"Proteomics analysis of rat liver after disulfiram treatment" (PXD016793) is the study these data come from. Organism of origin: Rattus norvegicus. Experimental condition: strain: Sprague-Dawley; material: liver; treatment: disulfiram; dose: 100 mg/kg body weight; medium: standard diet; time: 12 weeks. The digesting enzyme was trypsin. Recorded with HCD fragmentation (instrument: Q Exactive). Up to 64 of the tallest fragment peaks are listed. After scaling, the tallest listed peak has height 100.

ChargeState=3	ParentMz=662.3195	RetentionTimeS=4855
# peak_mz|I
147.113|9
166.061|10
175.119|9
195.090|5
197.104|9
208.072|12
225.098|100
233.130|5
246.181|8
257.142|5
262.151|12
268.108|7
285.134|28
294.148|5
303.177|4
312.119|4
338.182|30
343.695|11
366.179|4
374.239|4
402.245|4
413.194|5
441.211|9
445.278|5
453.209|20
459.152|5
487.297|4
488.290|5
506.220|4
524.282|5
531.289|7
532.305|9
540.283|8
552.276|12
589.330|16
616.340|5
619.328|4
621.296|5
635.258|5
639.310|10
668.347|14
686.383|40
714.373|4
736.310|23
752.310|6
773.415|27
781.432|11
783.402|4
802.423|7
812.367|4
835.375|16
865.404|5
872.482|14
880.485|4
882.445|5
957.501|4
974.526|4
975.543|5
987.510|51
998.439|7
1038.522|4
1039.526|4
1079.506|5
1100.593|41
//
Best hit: KM(ox)VIWGANAYVTEEDSR
Match confidence: 0.99
Mods: oxidation on M2
Elemental formula: C86H133N23O29S
Theoretical neutral mass: 1983.9360 Da
Bonds covered: 9 of 16
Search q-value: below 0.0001
From protein: Biphenyl hydrolase like (Bphl, F7FBS0)
Protein positions: 158-174
Protein's organism: Rattus norvegicus
Observed mass: 1983.937 Da
Order not shown by the fragments: K1-I4, W5-A7, N8-A9, E14-D15
Marked peaks:
175.119,y1
262.151,y2
506.220,y4
635.258,y5
736.310,y6
835.375,y7
998.439,y8
488.290,b4
802.423,b7
987.510,b9
714.373,b6-NH3
Further peaks fit a co-eluting peptide: C(cam)PEM(ox)TDQAHMPYTNAVIHEVQR/4 at m/z 661.55, with y2 303.177, y3 402.245, y4 531.289, y5 668.347, y6 781.432